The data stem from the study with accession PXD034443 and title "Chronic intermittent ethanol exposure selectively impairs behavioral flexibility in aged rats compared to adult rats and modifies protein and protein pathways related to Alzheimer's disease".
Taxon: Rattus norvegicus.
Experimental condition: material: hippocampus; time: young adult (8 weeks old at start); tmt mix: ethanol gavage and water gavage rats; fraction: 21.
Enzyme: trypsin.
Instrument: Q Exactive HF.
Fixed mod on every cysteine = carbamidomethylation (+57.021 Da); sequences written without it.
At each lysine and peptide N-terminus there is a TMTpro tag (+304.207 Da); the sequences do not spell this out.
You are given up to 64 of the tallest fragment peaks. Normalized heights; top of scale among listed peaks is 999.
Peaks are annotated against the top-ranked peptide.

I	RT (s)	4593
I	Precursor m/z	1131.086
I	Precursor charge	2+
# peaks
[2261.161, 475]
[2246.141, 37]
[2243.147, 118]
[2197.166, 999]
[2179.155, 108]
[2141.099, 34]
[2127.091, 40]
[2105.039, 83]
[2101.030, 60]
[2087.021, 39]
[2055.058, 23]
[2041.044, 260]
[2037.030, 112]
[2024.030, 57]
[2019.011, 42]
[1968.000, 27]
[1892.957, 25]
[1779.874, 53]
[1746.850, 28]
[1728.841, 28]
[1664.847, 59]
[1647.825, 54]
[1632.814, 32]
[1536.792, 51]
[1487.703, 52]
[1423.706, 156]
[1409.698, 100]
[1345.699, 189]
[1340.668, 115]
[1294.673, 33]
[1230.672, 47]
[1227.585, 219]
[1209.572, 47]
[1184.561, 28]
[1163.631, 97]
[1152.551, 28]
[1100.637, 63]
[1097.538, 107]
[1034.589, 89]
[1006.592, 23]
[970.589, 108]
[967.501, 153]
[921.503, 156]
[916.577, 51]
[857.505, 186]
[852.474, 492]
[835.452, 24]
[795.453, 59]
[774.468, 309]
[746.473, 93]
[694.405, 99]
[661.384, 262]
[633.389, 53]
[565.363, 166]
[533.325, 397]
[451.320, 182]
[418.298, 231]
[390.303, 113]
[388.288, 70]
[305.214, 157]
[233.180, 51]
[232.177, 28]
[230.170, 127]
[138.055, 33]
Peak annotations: tag ion at 305.214; a1 at 390.303; b1 at 418.298; y1 at 451.320; b2 at 533.325; y2 at 565.363; a3 at 633.389; b3 at 661.384; y3 at 694.405; a4 at 746.473; b4 at 774.468; y4 at 795.453; y5-NH3 at 835.452; y5 at 852.474; b5-CH4SO at 857.505; b5 at 921.503; y6 at 967.501; b6-CH4SO at 970.589; a6 at 1006.592; b6 at 1034.589; b7 at 1163.631; y8-H2O at 1209.572; y8 at 1227.585; b8-CH4SO at 1230.672; b8 at 1294.673; y9 at 1340.668; b9-CH4SO at 1345.699; b9 at 1409.698; y10-CH4SO at 1423.706; y10 at 1487.703; y11-CH4SO at 1536.792; b12-CH4SO at 1632.814; y12-CH4SO at 1664.847; y12 at 1728.841; b13-CH4SO at 1746.850; y13-CH4SO at 1779.874; prec at 2261.161
Candidates, best first:
1) IDQLM(ox)IEMDGTENK: 0.99
Chemical formula: C83[13C]14H163N19[15N]4O33S2; Monoisotopic mass: 2260.1576 Da; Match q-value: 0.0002; Order not shown by the fragments: none